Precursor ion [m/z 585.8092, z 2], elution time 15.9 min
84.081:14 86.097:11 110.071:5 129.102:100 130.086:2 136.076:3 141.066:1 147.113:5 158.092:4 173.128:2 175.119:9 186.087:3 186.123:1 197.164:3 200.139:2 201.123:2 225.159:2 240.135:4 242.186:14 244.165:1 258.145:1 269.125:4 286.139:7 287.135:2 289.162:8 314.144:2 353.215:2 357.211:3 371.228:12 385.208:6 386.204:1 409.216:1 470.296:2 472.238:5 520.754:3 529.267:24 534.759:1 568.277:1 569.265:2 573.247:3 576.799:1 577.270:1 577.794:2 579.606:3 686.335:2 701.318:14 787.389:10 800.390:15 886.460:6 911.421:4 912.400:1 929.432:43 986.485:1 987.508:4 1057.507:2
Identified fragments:
| m/z | ion |
|---|---|
| 175.119 | y1 +R |
| 289.162 | y2 +N |
| 701.318 | y6 |
| 800.390 | y7 +V |
| 929.432 | y8 +E |
| 529.267 | y9²⁺ +K |
| 242.186 | b2 +IK |
| 371.228 | b3 +E |
| 470.296 | b4 +V |
| 158.092 | y1-NH3 |
| 569.265 | y5-NH3 |
| 911.421 | y8-H2O |
| 912.400 | y8-NH3 |
| 520.754 | y9-NH3²⁺ |
| 225.159 | b2-NH3 |
| 353.215 | b3-H2O |
| 576.799 | precursor-H2O²⁺ |
| 240.135 | int(KE-H2O) |
| 258.145 | int(KE) |
| 357.211 | int(KEV) |
| 472.238 | int(KEVD) |
| 84.081 | imm K-NH3 |
| 86.097 | imm L/I |
What it could be:
#1 IKEVDPAENR, 0.99
Modifications: none | Molecular formula: C49H83N15O18 | Precursor error: -0.2 ppm | Intensity explained: 50% | Cleavages seen: 6 of 9 | Observed mass: 1169.604 Da | Order not shown by the fragments: D5-E8
Another precursor seems to contribute: NATVTIC(+57.02)HTR, charge 2, m/z 586.80; its peaks: b2 186.087, b3 287.135, b4 386.204, y6 787.389, y7 886.460, y8 987.508

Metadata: Cleaved with trypsin.